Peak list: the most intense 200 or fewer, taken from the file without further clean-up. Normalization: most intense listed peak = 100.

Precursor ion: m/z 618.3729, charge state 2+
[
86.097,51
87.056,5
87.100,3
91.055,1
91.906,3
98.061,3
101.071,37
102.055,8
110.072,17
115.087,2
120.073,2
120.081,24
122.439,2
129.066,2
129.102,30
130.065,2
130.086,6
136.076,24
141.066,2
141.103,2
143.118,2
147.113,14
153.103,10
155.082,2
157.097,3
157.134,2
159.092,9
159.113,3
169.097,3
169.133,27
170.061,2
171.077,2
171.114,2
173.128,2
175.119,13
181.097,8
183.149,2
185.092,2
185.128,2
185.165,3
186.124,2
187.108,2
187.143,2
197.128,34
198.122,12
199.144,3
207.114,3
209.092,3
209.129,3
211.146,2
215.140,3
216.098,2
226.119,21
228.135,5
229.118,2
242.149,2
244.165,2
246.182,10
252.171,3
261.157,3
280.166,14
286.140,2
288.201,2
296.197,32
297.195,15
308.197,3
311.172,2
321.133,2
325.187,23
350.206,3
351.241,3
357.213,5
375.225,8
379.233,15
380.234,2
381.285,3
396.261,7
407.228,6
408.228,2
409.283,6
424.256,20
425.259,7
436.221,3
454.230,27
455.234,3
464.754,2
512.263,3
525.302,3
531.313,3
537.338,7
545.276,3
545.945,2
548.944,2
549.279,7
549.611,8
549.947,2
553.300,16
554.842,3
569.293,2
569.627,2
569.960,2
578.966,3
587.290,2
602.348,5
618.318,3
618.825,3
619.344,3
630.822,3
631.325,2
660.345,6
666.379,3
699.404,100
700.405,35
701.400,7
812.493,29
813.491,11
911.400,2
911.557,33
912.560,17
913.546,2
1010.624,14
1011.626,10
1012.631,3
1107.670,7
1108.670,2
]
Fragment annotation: y1 +K (147.113), y2 +V (246.182), y3 +E (375.225), y5 +GV (531.313), y6 +A (602.348), y7 +P (699.404), y7++ (350.206), y8 +I (812.493), y9 +V (911.557), y10 +V (1010.624), y11 +P (1107.670), b1 +(+57.02)-A (129.066), b2 +P (226.119), b3 +V (325.187), b4 +V (424.256), b5 +I (537.338), y1-H2O (129.102), y1-NH3 (130.086), y3-H2O (357.213), a1 (101.071), a2 (198.122), a3 (297.195), a4 (396.261), int. PA-CO (141.103), int. GV (157.097), int. PA (169.097), int. PV-CO (169.133), int. IP-CO (183.149), int. PV (197.128), int. VV (199.144), int. IP (211.146), int. AGV (228.135), int. VE (229.118), int. GVE (286.140), int. PVV (296.197), int. PVVI (409.283), int. PAGVE (454.230), int. PAGVEV (553.300), L/I immonium (86.097), E immonium (102.055), L/I immonium M+1 (87.100), b4 M+1 (425.259), int. PAGVE M+1 (455.234), y7 M+1 (700.405), y8 M+1 (813.491), y9 M+1 (912.560), y10 M+1 (1011.626), y10 M+2 (1012.631), y11 M+1 (1108.670)
Match: (+57.02)-APVVIPAGVEVK
Assignment confidence: more likely than not
Other contenders: nothing close

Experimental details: Proteolysis: trypsin. The instrument in this experiment was Q Exactive HF; ions were fragmented by HCD.